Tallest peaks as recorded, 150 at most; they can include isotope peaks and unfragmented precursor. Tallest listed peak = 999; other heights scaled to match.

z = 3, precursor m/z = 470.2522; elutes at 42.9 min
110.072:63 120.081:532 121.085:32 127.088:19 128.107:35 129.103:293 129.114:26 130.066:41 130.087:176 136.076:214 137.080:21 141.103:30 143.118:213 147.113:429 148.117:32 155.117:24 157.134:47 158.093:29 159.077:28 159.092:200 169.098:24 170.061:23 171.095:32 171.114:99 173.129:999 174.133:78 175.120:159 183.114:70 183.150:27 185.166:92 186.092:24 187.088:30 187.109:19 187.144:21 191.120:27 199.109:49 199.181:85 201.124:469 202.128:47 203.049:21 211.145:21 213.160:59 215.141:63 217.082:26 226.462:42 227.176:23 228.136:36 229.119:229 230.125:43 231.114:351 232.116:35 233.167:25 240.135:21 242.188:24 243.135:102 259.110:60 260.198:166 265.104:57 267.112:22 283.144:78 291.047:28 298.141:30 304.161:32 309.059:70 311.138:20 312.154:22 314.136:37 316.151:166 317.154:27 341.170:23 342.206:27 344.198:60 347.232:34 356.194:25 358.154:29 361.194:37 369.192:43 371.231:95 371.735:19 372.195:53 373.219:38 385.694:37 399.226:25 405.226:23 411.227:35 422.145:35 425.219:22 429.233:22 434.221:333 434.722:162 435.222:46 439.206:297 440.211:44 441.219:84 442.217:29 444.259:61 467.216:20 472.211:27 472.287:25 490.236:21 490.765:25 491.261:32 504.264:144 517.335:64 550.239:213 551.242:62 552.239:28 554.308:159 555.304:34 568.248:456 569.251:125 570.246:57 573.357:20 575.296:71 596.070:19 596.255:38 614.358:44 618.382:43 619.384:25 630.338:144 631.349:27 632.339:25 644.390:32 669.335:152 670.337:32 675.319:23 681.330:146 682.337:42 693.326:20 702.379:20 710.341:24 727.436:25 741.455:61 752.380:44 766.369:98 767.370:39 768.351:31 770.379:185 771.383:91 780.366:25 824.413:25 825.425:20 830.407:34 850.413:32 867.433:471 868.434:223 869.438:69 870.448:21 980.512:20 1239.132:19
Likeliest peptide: SLDLIPTDIHER - high
Mods: none
Molecular formula: C61H101N17O21
Mass error: -0.7 ppm
Share of listed intensity explained: 36%
Backbone bonds with an ion: 10 of 11
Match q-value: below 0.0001
Measured neutral mass: 1407.735 Da
Stretches of unproven order: S1-L2
Labelled peaks: 175.120 y1+, 304.161 y2+, 441.219 y3+, 554.308 y4+, 669.335 y5+, 770.379 y6+, 385.694 y6++, 867.433 y7+, 434.221 y7++, 980.512 y8+, 490.765 y8++, 201.124 b2+, 316.151 b3+, 429.233 b4+, 158.093 y1-NH3+, 850.413 y7-NH3+, 425.219 y7-H2O++, 183.114 b2-H2O+, 298.141 b3-H2O+, 411.227 b4-H2O+, 173.129 a2+, 314.136 int(PTD), 342.206 int(LDL), 693.326 int(PTDIHE), 110.072 Imm-H, 129.114 Imm-R, 174.133 a2+ 13C, 202.128 b2+ 13C, 317.154 b3+ 13C, 434.722 y7++ 13C, 435.222 y7++ 13C2, 670.337 y5+ 13C, 771.383 y6+ 13C, 868.434 y7+ 13C, 869.438 y7+ 13C2, 870.448 y7+ 13C3

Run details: The enzyme used for digestion was trypsin. Fragmentation mode: HCD.